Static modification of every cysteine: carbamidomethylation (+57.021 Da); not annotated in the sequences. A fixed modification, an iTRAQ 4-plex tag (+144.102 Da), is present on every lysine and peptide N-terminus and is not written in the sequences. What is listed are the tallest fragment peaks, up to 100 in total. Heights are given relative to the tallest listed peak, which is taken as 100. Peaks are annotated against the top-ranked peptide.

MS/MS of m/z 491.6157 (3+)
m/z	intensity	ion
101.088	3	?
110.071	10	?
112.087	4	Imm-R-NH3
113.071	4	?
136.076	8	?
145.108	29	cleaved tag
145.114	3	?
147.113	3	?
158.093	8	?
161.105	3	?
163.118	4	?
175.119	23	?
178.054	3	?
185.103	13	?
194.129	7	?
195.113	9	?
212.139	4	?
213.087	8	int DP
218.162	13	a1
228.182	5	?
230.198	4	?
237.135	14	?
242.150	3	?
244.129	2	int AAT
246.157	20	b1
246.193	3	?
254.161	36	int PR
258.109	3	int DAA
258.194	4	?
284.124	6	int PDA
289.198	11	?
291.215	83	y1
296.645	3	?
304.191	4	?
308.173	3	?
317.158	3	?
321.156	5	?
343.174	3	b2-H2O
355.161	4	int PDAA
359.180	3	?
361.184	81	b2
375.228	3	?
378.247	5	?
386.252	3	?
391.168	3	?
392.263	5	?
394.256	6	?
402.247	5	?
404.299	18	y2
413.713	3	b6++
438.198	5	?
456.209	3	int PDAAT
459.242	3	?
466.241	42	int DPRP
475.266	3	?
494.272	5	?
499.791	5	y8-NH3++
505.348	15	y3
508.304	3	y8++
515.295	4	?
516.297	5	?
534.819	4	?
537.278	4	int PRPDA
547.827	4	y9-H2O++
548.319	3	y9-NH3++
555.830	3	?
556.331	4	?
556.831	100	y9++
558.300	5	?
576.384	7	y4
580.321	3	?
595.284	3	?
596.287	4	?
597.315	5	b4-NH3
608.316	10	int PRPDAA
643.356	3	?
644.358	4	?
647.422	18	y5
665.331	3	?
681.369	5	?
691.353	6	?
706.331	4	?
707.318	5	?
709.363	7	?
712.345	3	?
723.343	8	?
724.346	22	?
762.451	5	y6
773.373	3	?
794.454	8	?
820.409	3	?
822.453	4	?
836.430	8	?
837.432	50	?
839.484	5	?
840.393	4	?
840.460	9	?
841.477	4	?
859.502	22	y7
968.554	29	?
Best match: TDPRPDAATIK
Chance of being right: 0.99
Chemical formula: C58[13C]6H109N17[15N]2O20
Precursor error: +1.0 ppm
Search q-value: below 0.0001
Protein match: Tripeptidyl-peptidase 2 (Tpp2, Q64514)
Taxon: Mus musculus
Measured neutral mass: 1471.825 Da
Residues whose order the peaks leave open: none

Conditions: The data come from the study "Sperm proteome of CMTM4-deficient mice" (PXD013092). The sample under study is from Mus musculus. Sample conditions: material: sperm; itraq mix: Cmtm4 knockout and wild type. The protein sample was treated with trypsin for digestion. Instrument of acquisition: Q Exactive.